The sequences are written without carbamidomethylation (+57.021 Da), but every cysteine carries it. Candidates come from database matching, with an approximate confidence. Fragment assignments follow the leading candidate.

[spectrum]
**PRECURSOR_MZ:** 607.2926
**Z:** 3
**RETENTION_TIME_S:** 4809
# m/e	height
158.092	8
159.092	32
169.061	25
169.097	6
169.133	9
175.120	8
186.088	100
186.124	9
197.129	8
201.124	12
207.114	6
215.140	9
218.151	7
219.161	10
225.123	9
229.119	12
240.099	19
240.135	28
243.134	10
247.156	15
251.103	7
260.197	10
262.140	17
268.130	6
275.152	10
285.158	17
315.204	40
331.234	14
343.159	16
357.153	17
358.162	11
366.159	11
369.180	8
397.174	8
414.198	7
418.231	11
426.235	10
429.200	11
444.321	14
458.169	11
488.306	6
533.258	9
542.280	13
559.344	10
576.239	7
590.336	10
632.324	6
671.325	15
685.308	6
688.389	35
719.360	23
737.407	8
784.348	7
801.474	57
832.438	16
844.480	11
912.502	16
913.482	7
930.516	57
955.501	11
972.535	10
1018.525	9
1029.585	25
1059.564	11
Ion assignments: {"y2 +DK": 262.140, "y4 +GV": 418.231, "y5 +D": 533.258, "y6 +V": 632.324, "y7 +S": 719.360, "y8 +L": 832.438, "y9 +W": 1018.525, "b6++": 366.159, "b2-H2O": 275.152, "b5-H2O": 576.239, "b6-H2O++": 357.153, "b7-H2O": 784.348, "immonium W": 159.092}
Proposed sequence: [+42.0106]-LHEDGHAWLSVDGVDK 85%
Modified residues: acetylation on the N-terminus
Elemental formula: C80H118N22O27
Backbone bonds with an ion: 8 of 15
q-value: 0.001
Observed mass: 1818.856 Da
Stretches of unproven order: L1-H6, G13-V14, D15-K16

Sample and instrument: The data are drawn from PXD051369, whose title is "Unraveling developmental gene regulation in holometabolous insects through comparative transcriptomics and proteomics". Origin (species): Bombyx mori. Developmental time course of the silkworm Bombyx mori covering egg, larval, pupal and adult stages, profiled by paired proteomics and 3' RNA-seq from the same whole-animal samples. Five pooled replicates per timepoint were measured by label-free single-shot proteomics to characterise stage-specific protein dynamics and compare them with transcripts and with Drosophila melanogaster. Sample details: material: whole animal; time: pupa, day 3 post-pupation; stage: pupa. The digest was prepared with trypsin. Spectra from Orbitrap Exploris 480, fragmentation method HCD.